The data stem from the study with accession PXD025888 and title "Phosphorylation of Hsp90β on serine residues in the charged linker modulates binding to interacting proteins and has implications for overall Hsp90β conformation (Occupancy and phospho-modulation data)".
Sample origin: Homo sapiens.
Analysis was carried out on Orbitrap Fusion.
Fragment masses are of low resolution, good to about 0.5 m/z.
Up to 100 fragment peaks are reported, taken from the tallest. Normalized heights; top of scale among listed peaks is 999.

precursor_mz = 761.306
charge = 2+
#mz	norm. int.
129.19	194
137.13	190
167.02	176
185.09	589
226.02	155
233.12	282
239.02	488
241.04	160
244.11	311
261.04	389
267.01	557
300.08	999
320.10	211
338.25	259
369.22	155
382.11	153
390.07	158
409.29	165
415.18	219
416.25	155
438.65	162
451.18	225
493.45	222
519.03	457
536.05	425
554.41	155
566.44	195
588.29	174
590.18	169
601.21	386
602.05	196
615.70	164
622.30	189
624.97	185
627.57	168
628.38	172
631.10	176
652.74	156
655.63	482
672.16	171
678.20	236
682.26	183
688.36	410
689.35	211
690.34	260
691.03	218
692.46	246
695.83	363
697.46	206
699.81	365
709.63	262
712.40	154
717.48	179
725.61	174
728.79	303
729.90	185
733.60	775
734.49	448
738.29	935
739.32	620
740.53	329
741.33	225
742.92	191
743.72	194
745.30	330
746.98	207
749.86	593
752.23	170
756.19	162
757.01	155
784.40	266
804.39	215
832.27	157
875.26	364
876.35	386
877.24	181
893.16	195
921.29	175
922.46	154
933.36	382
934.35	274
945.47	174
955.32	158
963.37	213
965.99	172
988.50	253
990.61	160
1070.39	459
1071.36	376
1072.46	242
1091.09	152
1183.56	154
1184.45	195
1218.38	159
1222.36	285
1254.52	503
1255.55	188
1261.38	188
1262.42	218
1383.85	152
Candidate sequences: {"MEEEQHHWDDR(+10)": "99%"}
Modified residues: a heavy SILAC label on R11 | Calculated monoisotopic mass: 1520.5978 Da | Explained intensity: 24% | Cleavages seen: 10 of 10 | Organism: Homo sapiens | Stretches of unproven order: none
What each peak is:
ion	m/z
y2	300.08
y5	738.29
y1	185.09
b4	519.03
b2	261.04
y4	601.21
y6	875.26
y10^2	695.83
b9	1222.36
a2	233.12
b6	784.40
y3	415.18
y4 13C	602.05
y9	1261.38
y1-H2O	167.02
b7	921.29
prec-H2O^2	752.23
b3	390.07